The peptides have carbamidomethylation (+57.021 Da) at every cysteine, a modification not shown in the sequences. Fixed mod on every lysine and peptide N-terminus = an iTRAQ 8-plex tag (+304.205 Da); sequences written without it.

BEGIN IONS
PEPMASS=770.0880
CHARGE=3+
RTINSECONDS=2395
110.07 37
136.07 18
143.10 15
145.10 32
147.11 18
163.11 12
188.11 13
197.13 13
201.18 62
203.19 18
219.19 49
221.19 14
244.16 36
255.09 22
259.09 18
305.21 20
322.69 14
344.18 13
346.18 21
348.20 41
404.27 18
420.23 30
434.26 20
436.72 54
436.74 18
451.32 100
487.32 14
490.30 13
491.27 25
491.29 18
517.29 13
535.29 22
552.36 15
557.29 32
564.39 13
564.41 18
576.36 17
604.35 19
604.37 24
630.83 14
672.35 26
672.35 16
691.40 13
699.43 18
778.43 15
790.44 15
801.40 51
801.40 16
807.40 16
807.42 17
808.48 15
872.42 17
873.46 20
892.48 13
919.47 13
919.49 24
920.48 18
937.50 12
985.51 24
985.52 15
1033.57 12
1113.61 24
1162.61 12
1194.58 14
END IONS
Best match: NAMEGLLEPVEEQIK
Probability: 90%
Modifications: only the fixed ones | Formula: C87[13C]14H170N24[15N]2O32S | Calculated monoisotopic mass: 2307.2606 Da | Backbone bonds with an ion: 7 of 14 | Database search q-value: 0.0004 | Order not fixed by the main ion series: N1-A2, M3-G5, P9-Q13
Identified fragments: 451.32 y1 +K; 564.41 y2 +I; 490.30 b2 +NA; 807.40 b5 +MEG; 920.48 b6 +L; 1033.57 b7 +L; 1162.61 b8 +E

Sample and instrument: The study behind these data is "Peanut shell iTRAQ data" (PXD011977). Species of origin: Arachis hypogaea. The proteins underwent trypsin digestion. For these measurements the instrument was TripleTOF 5600.